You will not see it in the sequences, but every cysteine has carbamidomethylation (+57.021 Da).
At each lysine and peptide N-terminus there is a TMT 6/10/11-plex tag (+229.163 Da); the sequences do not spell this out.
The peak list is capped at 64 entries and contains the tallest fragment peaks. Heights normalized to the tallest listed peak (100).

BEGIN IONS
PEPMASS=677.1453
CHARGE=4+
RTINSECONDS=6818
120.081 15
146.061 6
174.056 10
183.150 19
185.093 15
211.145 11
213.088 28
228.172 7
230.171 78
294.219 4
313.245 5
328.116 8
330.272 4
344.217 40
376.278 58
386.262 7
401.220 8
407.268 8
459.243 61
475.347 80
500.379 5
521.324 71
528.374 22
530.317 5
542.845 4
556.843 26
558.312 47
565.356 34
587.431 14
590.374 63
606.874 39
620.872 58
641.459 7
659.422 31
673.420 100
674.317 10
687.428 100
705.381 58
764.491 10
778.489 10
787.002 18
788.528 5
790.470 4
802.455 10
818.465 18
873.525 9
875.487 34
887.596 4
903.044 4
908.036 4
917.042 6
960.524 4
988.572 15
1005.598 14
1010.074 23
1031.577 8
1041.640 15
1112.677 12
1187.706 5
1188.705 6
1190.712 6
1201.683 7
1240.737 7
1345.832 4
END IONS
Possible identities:
1. NDVFLGLKPLW(kyn)SADPDVK, 90%
Modified residues: oxidation to kynurenine on W11
Formula: C117[13C]12H204N25[15N]3O34
Error: +4.2 ppm
Cleavages seen: 16 of 17
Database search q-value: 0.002
Source protein: DUF1330 domain-containing protein (Dhaf_0517, B8FUT8)
Position in protein: 74-91
Species: Desulfitobacterium hafniense
Neutral mass: 2704.552 Da
Peak identities: 687.428 = y4 | 673.420 = b8 2+ | 475.347 = y2 | 230.171 = cleaved tag | 590.374 = y3 | 459.243 = b2 | 376.278 = y1 | 705.381 = b4 | 558.312 = b3 | 344.217 = b1 | 875.487 = b6 | 213.088 = internal DP | 1010.074 = b14 2+ | 528.374 = internal GLK | 183.150 = internal PL-CO | 818.465 = b5 | 120.081 = immonium F | 185.093 = internal DP-CO | 988.572 = b7 | 211.145 = internal PL | 802.455 = y5 | 778.489 = b10 2+ | 674.317 = internal PLW(kyn)SAD | 873.525 = b11 2+ | 401.220 = internal PLW(kyn) | 328.116 = internal DPD | 641.459 = internal LGLK | 917.042 = b12 2+ | 530.317 = a3 | 960.524 = y7 | 1345.832 = b8 | 790.470 = a5 | 908.036 = b12-H2O 2+

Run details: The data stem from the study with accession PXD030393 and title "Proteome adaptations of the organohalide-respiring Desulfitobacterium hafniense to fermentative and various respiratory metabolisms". Derived from Desulfitobacterium hafniense DCB-2. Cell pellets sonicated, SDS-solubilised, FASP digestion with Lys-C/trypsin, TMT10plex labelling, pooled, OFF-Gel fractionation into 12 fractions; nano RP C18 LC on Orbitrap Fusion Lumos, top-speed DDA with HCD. The sample: strain: DCB-2; material: cells; extract: OFF-Gel peptide fraction; fraction: 02. The proteins had been digested by trypsin. Instrument = Orbitrap Fusion Lumos; fragmentation = HCD.